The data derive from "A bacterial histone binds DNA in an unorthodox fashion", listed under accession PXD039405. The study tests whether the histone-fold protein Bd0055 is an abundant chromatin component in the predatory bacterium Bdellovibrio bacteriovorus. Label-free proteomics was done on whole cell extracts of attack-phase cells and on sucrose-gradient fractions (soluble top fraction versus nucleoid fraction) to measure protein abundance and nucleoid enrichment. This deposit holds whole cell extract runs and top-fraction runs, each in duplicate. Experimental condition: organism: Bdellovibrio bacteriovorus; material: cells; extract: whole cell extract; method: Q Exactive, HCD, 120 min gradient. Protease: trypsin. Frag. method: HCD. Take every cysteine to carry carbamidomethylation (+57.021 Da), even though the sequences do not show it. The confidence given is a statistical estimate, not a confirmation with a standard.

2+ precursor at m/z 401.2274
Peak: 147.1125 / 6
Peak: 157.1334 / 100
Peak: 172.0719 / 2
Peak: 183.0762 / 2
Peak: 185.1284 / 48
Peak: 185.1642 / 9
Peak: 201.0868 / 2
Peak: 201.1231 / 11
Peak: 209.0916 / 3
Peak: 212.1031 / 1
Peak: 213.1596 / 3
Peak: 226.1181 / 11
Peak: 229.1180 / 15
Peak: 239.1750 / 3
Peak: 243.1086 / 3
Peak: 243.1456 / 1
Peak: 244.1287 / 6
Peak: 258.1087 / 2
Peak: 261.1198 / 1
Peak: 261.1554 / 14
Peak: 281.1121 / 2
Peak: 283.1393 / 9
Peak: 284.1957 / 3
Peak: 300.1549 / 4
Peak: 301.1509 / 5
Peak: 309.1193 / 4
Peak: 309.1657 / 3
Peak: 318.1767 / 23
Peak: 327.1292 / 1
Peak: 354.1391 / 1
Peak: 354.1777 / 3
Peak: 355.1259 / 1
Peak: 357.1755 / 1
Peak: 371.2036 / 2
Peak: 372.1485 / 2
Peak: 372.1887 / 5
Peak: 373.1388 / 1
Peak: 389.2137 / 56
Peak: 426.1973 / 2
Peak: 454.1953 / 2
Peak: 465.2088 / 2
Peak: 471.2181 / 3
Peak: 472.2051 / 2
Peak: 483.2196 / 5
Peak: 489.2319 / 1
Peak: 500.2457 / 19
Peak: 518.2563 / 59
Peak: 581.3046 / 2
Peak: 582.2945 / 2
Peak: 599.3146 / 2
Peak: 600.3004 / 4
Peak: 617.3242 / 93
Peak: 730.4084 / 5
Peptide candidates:
1. ALVEAGNK: very strong
Molecular formula: C34H60N10O12
Calculated monoisotopic mass: 800.4392 Da
Share of listed intensity explained: 89%
Bonds covered: 7 of 7
Protein match: Large ribosomal subunit protein bL12 (rplL, Q6MJ06)
Species: Bdellovibrio bacteriovorus
Measured neutral mass: 800.440 Da
Residues the ladder does not order: none
Matched peaks:
  147.11 y1
  157.13 a2
  172.07 internal GN
  183.08 internal EA-18
  185.13 b2
  185.16 internal LV-28
  201.09 internal EA
  201.12 internal VE-28
  213.16 internal LV
  229.12 internal VE
  243.11 internal AGN
  243.15 y2-18
  244.13 y2-17
  258.11 internal EAG
  261.16 y2
  284.20 b3
  300.15 internal VEA
  301.15 y3-17
  309.17 y6^2
  318.18 y3
  357.18 internal VEAG
  371.20 y4-18
  372.15 internal EAGN
  372.19 y4-17
  389.21 y4
  500.25 y5-18
  518.26 y5
  599.31 y6-18
  600.30 y6-17
  617.32 y6
  730.41 y7